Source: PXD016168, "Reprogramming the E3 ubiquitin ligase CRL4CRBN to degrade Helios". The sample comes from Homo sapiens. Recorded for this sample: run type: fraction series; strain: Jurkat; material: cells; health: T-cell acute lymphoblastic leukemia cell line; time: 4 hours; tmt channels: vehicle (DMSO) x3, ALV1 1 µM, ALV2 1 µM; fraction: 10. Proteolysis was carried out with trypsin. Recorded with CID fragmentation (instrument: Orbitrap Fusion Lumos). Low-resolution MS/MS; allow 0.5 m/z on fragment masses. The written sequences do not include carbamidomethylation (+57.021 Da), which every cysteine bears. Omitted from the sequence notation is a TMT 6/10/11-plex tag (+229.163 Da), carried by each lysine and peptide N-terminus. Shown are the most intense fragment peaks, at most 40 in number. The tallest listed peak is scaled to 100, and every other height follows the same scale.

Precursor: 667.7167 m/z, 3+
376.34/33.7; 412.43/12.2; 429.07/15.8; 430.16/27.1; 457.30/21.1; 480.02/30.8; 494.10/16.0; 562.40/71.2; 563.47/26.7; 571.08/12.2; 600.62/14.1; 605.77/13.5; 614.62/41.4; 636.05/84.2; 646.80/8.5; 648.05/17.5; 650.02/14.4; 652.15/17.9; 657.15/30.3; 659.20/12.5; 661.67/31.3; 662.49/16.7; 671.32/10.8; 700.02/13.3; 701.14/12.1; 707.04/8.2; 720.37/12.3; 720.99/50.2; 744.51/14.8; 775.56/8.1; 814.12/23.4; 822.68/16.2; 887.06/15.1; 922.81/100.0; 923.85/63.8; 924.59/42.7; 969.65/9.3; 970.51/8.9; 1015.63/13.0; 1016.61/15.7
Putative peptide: ERPPNYPGSLVWK
Assignment confidence: high, 99%
Mods: only the fixed ones | Mass error: +1.7 ppm | Matched intensity: 26% | Protein: Sacsin (SACS, Q9NZJ4) | Location: 1162-1174 | Species: Homo sapiens | Stretches of unproven order: E1-P4, P7-G8
Peaks accounted for: {"y1": 376.34, "b5^2": 412.43, "b6^2": 494.10, "y2": 562.40, "y2+i": 563.47, "b8^2": 571.08, "b9^2": 614.62, "y9^2": 646.80, "b10^2": 671.32, "b11^2": 720.37, "y7": 1015.63}